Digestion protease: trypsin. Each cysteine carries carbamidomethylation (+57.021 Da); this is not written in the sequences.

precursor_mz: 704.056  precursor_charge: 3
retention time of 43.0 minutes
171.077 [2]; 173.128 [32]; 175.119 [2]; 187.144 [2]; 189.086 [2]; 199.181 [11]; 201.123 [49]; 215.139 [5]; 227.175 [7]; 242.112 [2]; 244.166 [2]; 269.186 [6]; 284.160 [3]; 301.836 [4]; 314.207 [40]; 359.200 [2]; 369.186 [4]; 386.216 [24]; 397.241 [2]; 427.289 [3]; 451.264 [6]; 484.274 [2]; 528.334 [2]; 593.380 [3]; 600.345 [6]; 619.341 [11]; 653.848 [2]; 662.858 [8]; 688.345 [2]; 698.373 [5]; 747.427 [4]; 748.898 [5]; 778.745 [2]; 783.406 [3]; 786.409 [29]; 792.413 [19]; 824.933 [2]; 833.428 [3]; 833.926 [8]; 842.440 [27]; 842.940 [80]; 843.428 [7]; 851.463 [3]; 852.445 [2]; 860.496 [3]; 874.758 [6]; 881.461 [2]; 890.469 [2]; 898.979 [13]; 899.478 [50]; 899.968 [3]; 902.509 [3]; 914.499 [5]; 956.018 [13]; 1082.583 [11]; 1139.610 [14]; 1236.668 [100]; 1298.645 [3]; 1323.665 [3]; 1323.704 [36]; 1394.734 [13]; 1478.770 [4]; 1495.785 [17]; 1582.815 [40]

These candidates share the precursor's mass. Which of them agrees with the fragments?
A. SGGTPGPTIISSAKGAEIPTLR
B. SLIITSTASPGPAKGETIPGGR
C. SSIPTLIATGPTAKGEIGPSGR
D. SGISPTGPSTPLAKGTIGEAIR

SLIITSTASPGPAKGETIPGGR, candidate B.

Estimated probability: 99%
Fragment annotation: internal TS-H2O 171.077; a2 173.128; y1 175.119; internal IT-CO 187.144; internal TS 189.086; internal LI-CO 199.181; b2 201.123; internal IT 215.139; internal LI 227.175; internal SPG 242.112; b3 314.207; y4-NH3 369.186; y4 386.216; b4 427.289; internal PGPAK 451.264; y10-H2O 2+ 484.274; b5 528.334; y6 600.345; y14-NH3 2+ 653.848; precursor-NH3 3+ 698.373; y17-NH3 2+ 783.406; y8 786.409; y18-H2O 2+ 833.428; y18-NH3 2+ 833.926; y18 2+ 842.440; y19-NH3 2+ 890.469; y19 2+ 898.979; y9 914.499; y11 1082.583; y12 1139.610; y13 1236.668; y14 1323.704; y15 1394.734; y16-NH3 1478.770; y16 1495.785; y17 1582.815